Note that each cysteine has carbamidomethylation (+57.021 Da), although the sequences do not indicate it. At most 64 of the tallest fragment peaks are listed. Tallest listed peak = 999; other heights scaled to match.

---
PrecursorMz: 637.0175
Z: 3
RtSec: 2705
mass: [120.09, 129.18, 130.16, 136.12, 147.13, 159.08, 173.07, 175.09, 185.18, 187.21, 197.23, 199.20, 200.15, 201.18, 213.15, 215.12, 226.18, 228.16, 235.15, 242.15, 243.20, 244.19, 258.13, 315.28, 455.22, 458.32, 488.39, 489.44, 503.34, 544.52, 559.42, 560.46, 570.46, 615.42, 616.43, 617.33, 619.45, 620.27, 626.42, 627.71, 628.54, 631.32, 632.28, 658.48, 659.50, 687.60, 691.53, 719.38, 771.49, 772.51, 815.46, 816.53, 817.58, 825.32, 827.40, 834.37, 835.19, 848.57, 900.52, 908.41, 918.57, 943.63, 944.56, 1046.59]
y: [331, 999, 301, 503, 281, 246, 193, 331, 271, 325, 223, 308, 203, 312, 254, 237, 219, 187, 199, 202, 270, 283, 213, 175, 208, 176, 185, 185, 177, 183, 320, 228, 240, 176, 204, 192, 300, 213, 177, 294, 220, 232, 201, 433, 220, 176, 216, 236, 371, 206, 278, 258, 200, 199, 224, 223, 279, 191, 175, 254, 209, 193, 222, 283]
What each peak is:
ion	m/z
y(1)	175.09
b(2)	242.15
a(3)	315.28
b(4)-NH3 or y(8)++	455.22
y(4)	488.39
y(5)	559.42
y(11)++	619.45
b(11)++	626.42
p-H2O+++	631.32
y(6)	658.48
y(6) isotope	659.50
y(13)++	719.38
y(7)	771.49
y(7) isotope	772.51
y(15)++	834.37
b(8)	900.52
y(8)	908.41
Sequence: KLTEAEIDTHLVAIAER (near certain)
PTMs: none | Precursor error: -0.5 ppm | Share of listed intensity explained: 26% | Bond coverage: 10 of 16 | Protein: Proteasome subunit alpha type (A0A913X7I6)

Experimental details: The sample was sourced from Exaiptasia diaphana. Sample conditions: material: host tissue fraction (symbionts removed). The peptides result from digestion with trypsin. Data were collected with HCD fragmentation on Orbitrap Fusion Lumos. Low-resolution MS/MS; allow 0.5 m/z on fragment masses.